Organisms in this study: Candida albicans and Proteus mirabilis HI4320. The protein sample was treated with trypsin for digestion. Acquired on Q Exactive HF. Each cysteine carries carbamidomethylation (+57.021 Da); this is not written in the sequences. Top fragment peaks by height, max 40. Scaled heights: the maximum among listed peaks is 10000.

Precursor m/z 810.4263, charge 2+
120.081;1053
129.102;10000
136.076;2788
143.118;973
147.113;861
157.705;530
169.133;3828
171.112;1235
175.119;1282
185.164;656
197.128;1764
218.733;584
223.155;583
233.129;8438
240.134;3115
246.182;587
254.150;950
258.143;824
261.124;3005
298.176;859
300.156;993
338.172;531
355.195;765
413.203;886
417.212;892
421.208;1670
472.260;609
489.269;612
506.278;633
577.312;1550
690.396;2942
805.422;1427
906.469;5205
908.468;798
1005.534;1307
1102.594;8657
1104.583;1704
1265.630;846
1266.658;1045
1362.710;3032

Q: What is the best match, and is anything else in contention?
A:
  EKPYPVTDIAMLSR - very high

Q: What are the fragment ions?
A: 1102.594 y10, 233.129 PY-CO internal, 906.469 y8, 169.133 PV-CO internal, 240.134 b2-H2O, 1362.710 y12, 261.124 PY internal, 690.396 y6, 136.076 immonium Y, 197.128 PV internal, 577.312 y5, 805.422 y7, 1005.534 y9, 175.119 y1, 300.156 DIA internal, 413.203 PVTD internal, 298.176 PVT internal, 258.143 b2, 355.195 b3, 506.278 y4, 338.172 b3-NH3

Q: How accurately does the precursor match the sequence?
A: From the calculated m/z, 810.4267, an error of -0.5 ppm follows.

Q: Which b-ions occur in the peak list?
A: b2 and b3.